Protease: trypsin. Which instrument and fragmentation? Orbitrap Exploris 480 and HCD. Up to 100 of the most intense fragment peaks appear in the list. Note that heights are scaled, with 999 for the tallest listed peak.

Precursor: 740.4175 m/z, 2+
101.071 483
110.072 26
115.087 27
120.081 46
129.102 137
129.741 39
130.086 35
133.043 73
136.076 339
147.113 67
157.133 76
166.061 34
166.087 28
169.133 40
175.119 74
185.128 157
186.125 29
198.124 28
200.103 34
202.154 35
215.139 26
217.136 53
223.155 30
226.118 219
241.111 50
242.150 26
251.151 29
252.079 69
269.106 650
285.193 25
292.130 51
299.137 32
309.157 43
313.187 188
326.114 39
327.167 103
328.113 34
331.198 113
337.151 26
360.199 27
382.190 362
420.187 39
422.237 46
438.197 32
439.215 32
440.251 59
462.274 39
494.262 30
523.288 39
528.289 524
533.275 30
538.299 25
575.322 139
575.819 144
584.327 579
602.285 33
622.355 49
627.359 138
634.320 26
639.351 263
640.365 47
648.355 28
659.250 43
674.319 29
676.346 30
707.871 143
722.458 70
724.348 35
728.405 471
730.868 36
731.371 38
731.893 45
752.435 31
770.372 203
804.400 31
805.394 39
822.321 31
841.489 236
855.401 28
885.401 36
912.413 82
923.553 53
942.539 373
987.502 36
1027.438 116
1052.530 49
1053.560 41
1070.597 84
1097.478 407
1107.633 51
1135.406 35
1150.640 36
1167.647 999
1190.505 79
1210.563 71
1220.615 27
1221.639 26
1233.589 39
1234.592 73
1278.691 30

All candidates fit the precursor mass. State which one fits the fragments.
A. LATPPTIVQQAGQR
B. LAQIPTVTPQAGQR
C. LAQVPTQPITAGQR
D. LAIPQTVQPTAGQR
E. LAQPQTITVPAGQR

The peptide is LAQPQTITVPAGQR (E).

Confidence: very strong, 99%
Fragment ions: 101.07 (Imm-Q), 157.13 (a2), 175.12 (y1), 185.13 (b2), 198.12 (internal QP-CO), 200.10 (internal AQ), 215.14 (internal TI), 226.12 (internal QP), 285.19 (a3), 309.16 (internal PQT-H2O), 313.19 (b3), 327.17 (internal PQT), 360.20 (y3), 440.25 (internal PQTI), 528.29 (y5), 538.30 (b5), 575.32 (y11-H2O^2+), 575.82 (y11-NH3^2+), 584.33 (y11^2+), 627.36 (y6), 639.35 (b6), 640.37 (internal PQTITV), 648.36 (y12^2+), 728.41 (y7), 752.44 (b7), 841.49 (y8), 942.54 (y9), 1053.56 (y10-NH3), 1070.60 (y10), 1167.65 (y11), 1278.69 (y12-NH3)
Looks chimeric with: MHIPDDPAYYEK/2 at m/z 739.83, with 147.11 (y1), 269.11 (b2), 382.19 (b3), 439.22 (y3), 602.29 (y4), 770.37 (y6), 885.40 (y7), 1097.48 (y9), 1210.56 (y10)